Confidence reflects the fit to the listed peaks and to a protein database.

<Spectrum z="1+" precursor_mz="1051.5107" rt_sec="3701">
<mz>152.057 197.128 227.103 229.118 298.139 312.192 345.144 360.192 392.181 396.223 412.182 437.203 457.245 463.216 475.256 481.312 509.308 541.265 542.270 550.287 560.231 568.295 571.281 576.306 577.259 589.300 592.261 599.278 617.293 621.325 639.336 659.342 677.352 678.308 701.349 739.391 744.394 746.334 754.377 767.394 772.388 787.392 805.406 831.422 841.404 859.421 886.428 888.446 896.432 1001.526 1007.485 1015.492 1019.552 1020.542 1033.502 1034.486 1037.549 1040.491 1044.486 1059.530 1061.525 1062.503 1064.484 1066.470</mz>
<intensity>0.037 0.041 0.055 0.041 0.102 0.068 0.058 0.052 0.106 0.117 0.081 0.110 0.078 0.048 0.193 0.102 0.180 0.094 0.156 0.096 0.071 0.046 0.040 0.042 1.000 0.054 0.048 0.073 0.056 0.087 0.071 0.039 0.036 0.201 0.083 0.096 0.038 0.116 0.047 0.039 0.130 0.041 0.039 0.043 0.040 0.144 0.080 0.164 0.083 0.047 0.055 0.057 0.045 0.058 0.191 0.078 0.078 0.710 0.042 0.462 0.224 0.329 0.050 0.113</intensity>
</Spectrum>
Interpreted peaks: internal PEA = 298.14; internal PLT = 312.19; internal PEAN = 412.18; b(4)-H2O = 457.25; b(4) = 475.26; y(5)-NH3 = 560.23; y(5) = 577.26; y(6) = 678.31; b(6) = 701.35; a(7) = 744.39; b(7)-H2O = 754.38; b(7) = 772.39; b(8) = 886.43; y(8) = 888.45; parent-H2O = 1033.50; parent-NH3 = 1034.49
Candidate: YPLTPEANF
P(correct): 0.99
Mods: none | Calculated mass: 1050.5022 Da | Precursor mass error: +1.2 ppm | Source protein: Translation initiation factor eIF2B subunit epsilon (EIF2B5, Q13144) | Location: 319-327 | Order taken from the database: P2-L3, P5-E6

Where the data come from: Sample species: Homo sapiens. The peptides were analyzed without enzymatic digestion. Run on Q Exactive.